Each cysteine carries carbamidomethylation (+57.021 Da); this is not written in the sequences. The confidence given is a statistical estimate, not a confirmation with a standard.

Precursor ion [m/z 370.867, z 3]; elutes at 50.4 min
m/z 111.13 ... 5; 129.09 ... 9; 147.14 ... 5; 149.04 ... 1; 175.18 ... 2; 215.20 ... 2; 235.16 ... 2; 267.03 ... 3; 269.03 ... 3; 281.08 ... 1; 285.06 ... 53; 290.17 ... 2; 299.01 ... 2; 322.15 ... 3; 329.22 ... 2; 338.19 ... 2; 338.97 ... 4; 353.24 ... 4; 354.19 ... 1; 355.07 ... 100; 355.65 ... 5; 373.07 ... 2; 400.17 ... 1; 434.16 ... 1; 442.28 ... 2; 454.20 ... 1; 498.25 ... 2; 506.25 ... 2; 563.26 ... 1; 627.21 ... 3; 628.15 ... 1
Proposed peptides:
  RVPTPCAPGR (0.90)
PTMs: only the fixed ones; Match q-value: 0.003; From protein: Latent-transforming growth factor beta-binding protein 4 (Ltbp4, Q8K4G1); Residues: 636-645; Organism: Mus musculus; Observed mass: 1109.579 Da
Ions assigned: 129.09 -> a1 or b2(2+); 175.18 -> y1; 353.24 -> b3; 354.19 -> b3 iso1

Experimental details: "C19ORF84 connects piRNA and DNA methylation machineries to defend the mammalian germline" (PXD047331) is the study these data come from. Sample organism: Mus musculus. Cleavage enzyme: trypsin. Which instrument and fragmentation? Orbitrap Fusion Lumos and HCD. Low-resolution MS/MS; allow 0.5 m/z on fragment masses.